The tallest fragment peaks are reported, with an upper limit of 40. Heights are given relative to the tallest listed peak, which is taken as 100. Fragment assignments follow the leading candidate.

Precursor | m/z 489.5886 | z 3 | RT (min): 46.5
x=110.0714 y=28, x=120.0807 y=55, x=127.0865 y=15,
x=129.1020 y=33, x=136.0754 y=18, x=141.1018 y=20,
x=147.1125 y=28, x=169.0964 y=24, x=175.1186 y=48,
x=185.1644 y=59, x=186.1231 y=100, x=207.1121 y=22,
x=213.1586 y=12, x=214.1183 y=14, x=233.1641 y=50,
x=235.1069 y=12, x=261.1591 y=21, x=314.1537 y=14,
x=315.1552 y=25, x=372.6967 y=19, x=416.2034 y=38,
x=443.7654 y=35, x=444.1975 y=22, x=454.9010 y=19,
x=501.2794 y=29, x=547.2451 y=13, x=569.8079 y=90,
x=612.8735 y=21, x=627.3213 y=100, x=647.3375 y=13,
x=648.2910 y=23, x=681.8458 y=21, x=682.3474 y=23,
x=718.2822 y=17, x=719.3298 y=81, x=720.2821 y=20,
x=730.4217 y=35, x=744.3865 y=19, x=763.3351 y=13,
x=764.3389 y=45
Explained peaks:
y1 +R: 175.1186
y6: 730.4217
y7^2+ +R: 443.7654
y8^2+ +D: 501.2794
y9^2+ +H: 569.8079
y10^2+ +D: 627.3213
b2 +NV: 214.1183
a2: 186.1231
imm H: 110.0714
imm Y: 136.0754
Best match: NVDHDRPPVYVR
How sure: firm
PTMs: none
Precursor mass error: +0.9 ppm
Share of listed intensity explained: 38%
Cleavages seen: 6 of 11
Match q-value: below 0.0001
Source protein: Glycosylphosphatidylinositol anchor biosynthesis protein 11 (GPI11, Q06636)
Protein positions: 33-44
Species: Saccharomyces cerevisiae
Residues the ladder does not order: N1-V2, P7-V11

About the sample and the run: The sample was obtained from Saccharomyces cerevisiae. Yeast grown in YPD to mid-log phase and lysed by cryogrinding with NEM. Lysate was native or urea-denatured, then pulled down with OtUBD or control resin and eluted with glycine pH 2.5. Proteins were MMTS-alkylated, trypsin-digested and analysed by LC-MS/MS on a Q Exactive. The sample: material: whole cell lysate, affinity pulldown eluate; medium: YPD; time: mid-exponential phase. Digestion: trypsin. Instrument for these spectra: Q Exactive.